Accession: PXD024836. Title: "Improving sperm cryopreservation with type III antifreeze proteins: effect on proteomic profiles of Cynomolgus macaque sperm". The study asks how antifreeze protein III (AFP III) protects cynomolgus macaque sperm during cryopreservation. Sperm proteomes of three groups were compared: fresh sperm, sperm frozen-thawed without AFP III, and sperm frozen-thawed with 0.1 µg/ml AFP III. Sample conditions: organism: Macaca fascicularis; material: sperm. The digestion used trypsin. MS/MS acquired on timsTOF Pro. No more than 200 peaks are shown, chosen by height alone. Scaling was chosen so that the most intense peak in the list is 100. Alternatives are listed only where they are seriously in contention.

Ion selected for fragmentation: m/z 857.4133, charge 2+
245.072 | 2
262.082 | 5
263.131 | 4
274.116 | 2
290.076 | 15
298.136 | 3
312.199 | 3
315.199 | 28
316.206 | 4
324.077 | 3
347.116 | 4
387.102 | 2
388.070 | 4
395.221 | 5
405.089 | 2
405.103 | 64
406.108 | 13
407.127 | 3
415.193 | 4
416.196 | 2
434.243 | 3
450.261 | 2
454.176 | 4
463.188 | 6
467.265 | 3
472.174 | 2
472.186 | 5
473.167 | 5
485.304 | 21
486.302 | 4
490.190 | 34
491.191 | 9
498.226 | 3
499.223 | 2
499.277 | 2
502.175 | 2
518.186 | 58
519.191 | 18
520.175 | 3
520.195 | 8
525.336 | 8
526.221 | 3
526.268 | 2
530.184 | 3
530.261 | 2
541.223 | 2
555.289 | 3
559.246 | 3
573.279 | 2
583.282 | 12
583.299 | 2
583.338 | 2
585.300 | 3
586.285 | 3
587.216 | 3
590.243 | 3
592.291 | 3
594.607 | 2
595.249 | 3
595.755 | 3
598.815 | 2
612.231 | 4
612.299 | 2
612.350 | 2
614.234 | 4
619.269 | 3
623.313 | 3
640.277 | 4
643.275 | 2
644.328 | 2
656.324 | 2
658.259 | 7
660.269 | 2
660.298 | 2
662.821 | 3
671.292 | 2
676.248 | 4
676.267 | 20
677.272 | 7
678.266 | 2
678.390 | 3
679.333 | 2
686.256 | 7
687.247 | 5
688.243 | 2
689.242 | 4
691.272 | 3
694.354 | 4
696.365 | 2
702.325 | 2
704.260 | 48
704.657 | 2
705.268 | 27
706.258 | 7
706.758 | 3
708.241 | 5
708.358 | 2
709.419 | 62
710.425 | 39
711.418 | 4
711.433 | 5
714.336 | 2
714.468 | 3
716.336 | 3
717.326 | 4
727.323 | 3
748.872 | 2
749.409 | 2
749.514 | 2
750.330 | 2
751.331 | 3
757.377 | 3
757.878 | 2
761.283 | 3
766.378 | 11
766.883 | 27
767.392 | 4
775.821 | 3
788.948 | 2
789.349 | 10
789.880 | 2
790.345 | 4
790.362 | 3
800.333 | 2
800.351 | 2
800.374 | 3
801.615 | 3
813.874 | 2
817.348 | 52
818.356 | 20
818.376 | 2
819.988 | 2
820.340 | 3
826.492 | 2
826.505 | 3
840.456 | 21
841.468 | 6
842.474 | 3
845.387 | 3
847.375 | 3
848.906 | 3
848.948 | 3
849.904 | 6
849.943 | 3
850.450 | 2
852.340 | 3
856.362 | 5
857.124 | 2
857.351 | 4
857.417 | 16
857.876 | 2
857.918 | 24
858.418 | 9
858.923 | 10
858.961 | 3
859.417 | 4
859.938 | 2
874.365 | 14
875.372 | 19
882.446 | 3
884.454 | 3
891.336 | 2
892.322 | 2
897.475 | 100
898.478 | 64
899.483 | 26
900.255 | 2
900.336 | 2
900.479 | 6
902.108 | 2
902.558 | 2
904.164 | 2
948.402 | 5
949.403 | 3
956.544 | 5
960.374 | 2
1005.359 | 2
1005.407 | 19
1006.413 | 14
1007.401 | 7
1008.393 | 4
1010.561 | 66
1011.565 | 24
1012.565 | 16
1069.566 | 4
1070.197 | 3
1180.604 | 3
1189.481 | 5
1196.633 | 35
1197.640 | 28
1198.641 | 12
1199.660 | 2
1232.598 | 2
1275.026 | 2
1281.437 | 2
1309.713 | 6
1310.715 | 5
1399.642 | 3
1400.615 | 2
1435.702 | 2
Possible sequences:
- C[Carbamidomethyl]EDIWLGMPSPIPAK | high
Modifications: carbamidomethylation on C1 | Formula: C77H120N18O22S2 | Monoisotopic mass: 1712.8266 Da | Matched intensity: 68% | Stretches of unproven order: C1-E2, P9-S10, P11-I12, P13-K15
Fragment assignments: y3+ 315.20, y5+ 525.34, y7+ 709.42, y8+ 840.46, y9+ 897.48, y10+ 1010.56, y11+ 1196.63, y11++ 598.82, y12+ 1309.71, b2+ 290.08, b3+ 405.10, b4+ 518.19, b5+ 704.26, b6+ 817.35, b7+ 874.37, b8+ 1005.41, b10+ 1189.48, b12+ 1399.64, b5-H2O+ 686.26, a2+ 262.08, a4+ 490.19, a5+ 676.27, a6+ 789.35, precursor-NH3++ 848.91, precursor++ 857.42, int. ED 245.07, int. PSPI 395.22, int. DIW 415.19, y3+ isotope 316.21, b3+ isotope 406.11, a4+ isotope 491.19, b4+ isotope 519.19, b4+ 2nd isotope 520.20, a5+ isotope 677.27, b5+ isotope 705.27, y7+ isotope 710.43, y7+ 2nd isotope 711.43, b6+ isotope 818.36, precursor++ isotope 857.92, precursor++ 2nd isotope 858.42, precursor++ 3rd isotope 858.92, y9+ isotope 898.48, y9+ 2nd isotope 899.48, y9+ 3rd isotope 900.48, b8+ isotope 1006.41, y10+ isotope 1011.57, y10+ 2nd isotope 1012.57, y11+ isotope 1197.64, y11+ 2nd isotope 1198.64, y12+ isotope 1310.72